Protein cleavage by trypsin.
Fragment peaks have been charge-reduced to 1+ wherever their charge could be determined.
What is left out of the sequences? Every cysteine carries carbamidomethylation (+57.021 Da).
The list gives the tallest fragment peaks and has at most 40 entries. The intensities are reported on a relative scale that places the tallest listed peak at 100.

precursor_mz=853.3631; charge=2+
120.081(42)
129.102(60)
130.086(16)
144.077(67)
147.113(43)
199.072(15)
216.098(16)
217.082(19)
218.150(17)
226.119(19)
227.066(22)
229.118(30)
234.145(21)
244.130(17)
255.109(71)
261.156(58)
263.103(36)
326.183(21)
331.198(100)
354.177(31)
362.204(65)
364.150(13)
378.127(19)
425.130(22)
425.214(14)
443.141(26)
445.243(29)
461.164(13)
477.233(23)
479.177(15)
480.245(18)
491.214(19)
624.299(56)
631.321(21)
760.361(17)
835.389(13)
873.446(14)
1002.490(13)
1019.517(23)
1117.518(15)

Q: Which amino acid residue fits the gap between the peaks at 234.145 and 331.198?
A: The spacing of 97.053 matches proline (P), whose residue mass is 97.053.

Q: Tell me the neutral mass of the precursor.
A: Take the m/z, subtract 1.00728, multiply what remains by 2, and you get 1704.712 Da.

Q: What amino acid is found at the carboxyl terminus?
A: It is lysine (K).

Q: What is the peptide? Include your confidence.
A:
  QDDTEDELEWNPSK (0.99)

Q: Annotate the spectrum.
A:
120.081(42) [?]
129.102(60) [y1-H2O]
130.086(16) [y1-NH3]
144.077(67) [?]
147.113(43) [y1]
199.072(15) [?]
216.098(16) [a2]
217.082(19) [?]
218.150(17) [?]
226.119(19) [?]
227.066(22) [b2-NH3]
229.118(30) [?]
234.145(21) [y2]
244.130(17) [?]
255.109(71) [?]
261.156(58) [?]
263.103(36) [?]
326.183(21) [?]
331.198(100) [y3]
354.177(31) [?]
362.204(65) [?]
364.150(13) [?]
378.127(19) [?]
425.130(22) [?]
425.214(14) [?]
443.141(26) [b4-NH3]
445.243(29) [y4]
461.164(13) [?]
477.233(23) [?]
479.177(15) [?]
480.245(18) [?]
491.214(19) [?]
624.299(56) [?]
631.321(21) [y5]
760.361(17) [y6]
835.389(13) [?]
873.446(14) [y7]
1002.490(13) [y8]
1019.517(23) [?]
1117.518(15) [y9]

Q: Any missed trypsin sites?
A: No missed sites.

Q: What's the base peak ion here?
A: m/z 331.198 is labelled y3, which refers to the last 3 residues (PSK), charge 1+.

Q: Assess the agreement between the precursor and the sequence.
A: We calculate m/z 853.3630, so the error is +0.1 ppm.